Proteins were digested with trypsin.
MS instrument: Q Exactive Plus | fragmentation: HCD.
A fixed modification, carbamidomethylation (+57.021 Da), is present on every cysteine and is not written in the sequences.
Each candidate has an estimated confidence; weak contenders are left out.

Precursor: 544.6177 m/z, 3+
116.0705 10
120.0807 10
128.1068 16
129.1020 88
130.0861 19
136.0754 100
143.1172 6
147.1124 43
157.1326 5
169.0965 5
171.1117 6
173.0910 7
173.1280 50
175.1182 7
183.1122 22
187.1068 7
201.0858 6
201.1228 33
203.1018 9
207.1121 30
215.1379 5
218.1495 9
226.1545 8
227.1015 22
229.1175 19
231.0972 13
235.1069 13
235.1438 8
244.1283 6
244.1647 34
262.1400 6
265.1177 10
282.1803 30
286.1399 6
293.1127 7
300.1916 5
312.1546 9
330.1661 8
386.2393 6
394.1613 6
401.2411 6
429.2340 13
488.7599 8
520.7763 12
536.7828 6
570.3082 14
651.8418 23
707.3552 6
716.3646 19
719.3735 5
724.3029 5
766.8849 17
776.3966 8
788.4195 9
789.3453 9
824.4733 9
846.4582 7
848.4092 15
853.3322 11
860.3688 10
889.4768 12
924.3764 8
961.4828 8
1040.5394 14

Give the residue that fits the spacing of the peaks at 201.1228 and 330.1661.
Here the gap is 129.0433, a match for glutamate (E) with its residue mass of 129.0426.

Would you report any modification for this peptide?
None to report.

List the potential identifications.
VTEYVSEHRVSTPK
Conf.: 0.99
Alternatives: none

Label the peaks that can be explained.
y(1)-H2O 129.10; y(1)-NH3 130.09; immonium Y 136.08; y(1) 147.11; internal VS-H2O 169.10; a(2) 173.13; b(2)-H2O 183.11; internal VS 187.11; b(2) 201.12; internal TE-CO 203.10; y(2)-H2O 226.15; internal TE 231.10; y(2) 244.16; internal EY-CO 265.12; internal STP 286.14; internal EY 293.11; b(3)-H2O 312.15; b(3) 330.17; internal TEY 394.16; y(9)^2 520.78; y(10)^2 570.31; y(11)^2 651.84; y(12)-H2O^2 707.36; y(12)^2 716.36; y(13)^2 766.88; y(7) 824.47; y(9) 1040.54